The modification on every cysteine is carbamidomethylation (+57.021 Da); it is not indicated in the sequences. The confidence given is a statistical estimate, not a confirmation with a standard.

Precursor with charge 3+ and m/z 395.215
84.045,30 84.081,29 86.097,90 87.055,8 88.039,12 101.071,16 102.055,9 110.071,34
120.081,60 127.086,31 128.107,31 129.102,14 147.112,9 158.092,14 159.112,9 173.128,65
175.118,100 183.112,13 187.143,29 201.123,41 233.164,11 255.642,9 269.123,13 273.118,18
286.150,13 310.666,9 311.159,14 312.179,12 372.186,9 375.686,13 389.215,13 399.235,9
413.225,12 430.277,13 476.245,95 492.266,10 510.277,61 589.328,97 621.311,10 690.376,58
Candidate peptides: {"NK[+43.0058]LFQPTHR": 0.75, "[+43.0058]-NKLFQPTHR": 0.10}
Source protein: Lactoperoxidase (LPO, P22079) | Location: 536-544 | Protein's organism: Homo sapiens
Peak assignments for the leading candidate:
84.045,30 [immonium Q-NH3] 84.081,29 [unknown] 86.097,90 [immonium L/I] 87.055,8 [a1] 88.039,12 [unknown] 101.071,16 [immonium Q] 102.055,9 [unknown] 110.071,34 [immonium H]
120.081,60 [immonium F] 127.086,31 [unknown] 128.107,31 [unknown] 129.102,14 [unknown] 147.112,9 [unknown] 158.092,14 [y1-NH3] 159.112,9 [unknown] 173.128,65 [unknown]
175.118,100 [y1] 183.112,13 [unknown] 187.143,29 [unknown] 201.123,41 [unknown] 233.164,11 [unknown] 255.642,9 [y4++] 269.123,13 [b2-NH3] 273.118,18 [unknown]
286.150,13 [b2] 310.666,9 [y5-H2O++] 311.159,14 [y5-NH3++] 312.179,12 [y2] 372.186,9 [unknown] 375.686,13 [unknown] 389.215,13 [precursor-H2O+++] 399.235,9 [b3]
413.225,12 [y3] 430.277,13 [unknown] 476.245,95 [unknown] 492.266,10 [y4-H2O] 510.277,61 [y4] 589.328,97 [unknown] 621.311,10 [y5-NH3] 690.376,58 [unknown]

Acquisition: The biological material was derived from Homo sapiens. Saliva from people presenting with symptoms suggestive of tuberculosis was profiled by label-free shotgun proteomics to find candidate diagnostic protein biomarkers. Eleven confirmed TB cases were age-matched with eleven patients with other respiratory diseases, and pooled TB and non-TB samples were also run. Recorded for this sample: material: saliva. The protein sample was treated with trypsin for digestion. Instrument: Q Exactive, HCD.